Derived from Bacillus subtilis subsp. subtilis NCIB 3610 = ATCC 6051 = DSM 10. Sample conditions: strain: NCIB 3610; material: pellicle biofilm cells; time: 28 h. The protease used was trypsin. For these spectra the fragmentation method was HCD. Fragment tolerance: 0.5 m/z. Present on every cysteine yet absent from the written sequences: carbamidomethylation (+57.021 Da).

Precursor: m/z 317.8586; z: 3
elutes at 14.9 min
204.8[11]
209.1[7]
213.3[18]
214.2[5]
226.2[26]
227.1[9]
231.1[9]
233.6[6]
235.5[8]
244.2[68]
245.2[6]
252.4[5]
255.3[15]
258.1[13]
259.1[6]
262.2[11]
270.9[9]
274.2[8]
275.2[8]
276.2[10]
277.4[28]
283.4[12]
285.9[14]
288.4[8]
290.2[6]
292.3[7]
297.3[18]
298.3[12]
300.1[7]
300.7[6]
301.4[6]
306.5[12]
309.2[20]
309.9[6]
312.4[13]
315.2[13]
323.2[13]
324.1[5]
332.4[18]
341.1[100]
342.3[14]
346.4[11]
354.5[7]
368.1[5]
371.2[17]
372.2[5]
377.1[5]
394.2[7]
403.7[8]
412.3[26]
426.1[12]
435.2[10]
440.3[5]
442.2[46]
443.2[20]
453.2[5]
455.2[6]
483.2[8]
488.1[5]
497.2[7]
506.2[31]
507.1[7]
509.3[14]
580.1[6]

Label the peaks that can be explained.
ion	m/z
y2	244.2
y3	341.1
y5	509.3
y5++	255.3
b3	315.2
b5++	270.9
b6++	306.5
y2-H2O	226.2
y3-H2O	323.2
y4 or y8++	412.3

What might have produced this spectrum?
KADKPAPPK
Confidence: 99%

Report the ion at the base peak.
m/z 341.1: y3, the last 3 residues (PPK), charge 1+.